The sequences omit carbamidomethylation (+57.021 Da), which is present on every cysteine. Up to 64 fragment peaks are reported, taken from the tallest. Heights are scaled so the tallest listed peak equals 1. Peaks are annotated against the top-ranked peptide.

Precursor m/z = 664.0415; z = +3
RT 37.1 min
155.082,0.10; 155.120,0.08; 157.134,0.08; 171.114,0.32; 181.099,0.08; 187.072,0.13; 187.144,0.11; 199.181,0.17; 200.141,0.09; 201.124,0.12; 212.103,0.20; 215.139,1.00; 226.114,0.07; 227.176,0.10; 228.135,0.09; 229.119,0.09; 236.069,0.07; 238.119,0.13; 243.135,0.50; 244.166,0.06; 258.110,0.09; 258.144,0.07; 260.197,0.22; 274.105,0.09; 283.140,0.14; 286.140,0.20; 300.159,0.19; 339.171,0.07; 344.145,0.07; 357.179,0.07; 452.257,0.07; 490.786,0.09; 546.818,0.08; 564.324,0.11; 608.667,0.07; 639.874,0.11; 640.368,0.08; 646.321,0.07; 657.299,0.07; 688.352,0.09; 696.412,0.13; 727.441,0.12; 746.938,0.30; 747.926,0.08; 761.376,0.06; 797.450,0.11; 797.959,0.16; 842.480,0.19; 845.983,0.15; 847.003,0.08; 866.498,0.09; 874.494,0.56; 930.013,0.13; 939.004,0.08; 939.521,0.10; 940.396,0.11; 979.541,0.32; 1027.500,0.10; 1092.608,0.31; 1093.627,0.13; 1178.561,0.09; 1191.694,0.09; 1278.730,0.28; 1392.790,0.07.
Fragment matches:
* 260.197 = y2
* 187.144 = y3 2+
* 727.441 = y4
* 842.480 = y5
* 979.541 = y6
* 1092.608 = y7
* 546.818 = y7 2+
* 1191.694 = y8
* 1278.730 = y9
* 639.874 = y9 2+
* 696.412 = y10 2+
* 746.938 = y11 2+
* 797.450 = y12 2+
* 845.983 = y13 2+
* 564.324 = y13 3+
* 874.494 = y14 2+
* 939.004 = y15 2+
* 243.135 = b2
* 300.159 = b3
* 930.013 = y15-H2O 2+
* 215.139 = a2
* 155.082 = GP internal
* 187.072 = EG internal
* 199.181 = IL-CO internal
* 201.124 = LS internal
* 227.176 = IL internal
* 357.179 = GPTT internal
ID: LEGPTTLSVLHDK[+226.0776]ILK (confidence 0.75); else LEGPTTLSVLHDKILK[+226.0776] (confidence 0.15)
The fragments leave the site open.

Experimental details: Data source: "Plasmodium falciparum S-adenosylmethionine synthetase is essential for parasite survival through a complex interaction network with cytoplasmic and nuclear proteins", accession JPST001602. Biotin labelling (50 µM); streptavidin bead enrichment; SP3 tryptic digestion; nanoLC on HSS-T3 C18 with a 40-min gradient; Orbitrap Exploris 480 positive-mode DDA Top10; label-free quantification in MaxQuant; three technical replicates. Sample details: organism: Plasmodium falciparum; strain: NF54; extract: streptavidin pull-down of biotinylated proteins; method: nanoLC-MS/MS Orbitrap Exploris 480 DDA positive mode. Digestion protease: trypsin. How were the ions fragmented? By HCD.